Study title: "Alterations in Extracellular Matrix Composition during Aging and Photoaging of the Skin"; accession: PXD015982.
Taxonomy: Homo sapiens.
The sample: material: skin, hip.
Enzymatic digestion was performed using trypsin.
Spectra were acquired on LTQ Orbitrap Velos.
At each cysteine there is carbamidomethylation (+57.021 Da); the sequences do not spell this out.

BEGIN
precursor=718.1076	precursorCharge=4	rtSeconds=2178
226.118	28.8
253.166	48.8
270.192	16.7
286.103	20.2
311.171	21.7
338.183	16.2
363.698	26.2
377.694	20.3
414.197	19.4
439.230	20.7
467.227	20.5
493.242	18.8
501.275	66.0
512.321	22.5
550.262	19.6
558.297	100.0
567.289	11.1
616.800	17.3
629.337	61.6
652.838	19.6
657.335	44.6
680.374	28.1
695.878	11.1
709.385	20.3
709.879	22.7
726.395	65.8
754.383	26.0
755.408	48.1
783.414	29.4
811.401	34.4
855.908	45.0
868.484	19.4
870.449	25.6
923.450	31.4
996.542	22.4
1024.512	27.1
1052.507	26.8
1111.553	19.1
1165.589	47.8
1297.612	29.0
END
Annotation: 501.275 (y(5)), 558.297 (y(6)), 629.337 (y(7)), 726.395 (y(8)), 363.698 (y(8)++), 783.414 (y(9)), 870.449 (y(10)), 1024.512 (y(12)), 1111.553 (y(13)), 1297.612 (y(15)), 855.908 (y(19)++), 923.450 (b(21)++), 311.171 (b(4)-H2O), 226.118 (internal GPA), 286.103 (internal P[Oxidation]GD), 414.197 (internal P[Oxidation]GDK), 467.227 (internal P[Oxidation]GPAGA), 493.242 (internal PP[Oxidation]GPAG)
Rank 1: GLTGPIGPP[Oxidation]GPAGAP[Oxidation]GDKGESGPSGPAGPTGAR
Match confidence: long shot
Precursor neutral mass: 2868.401 Da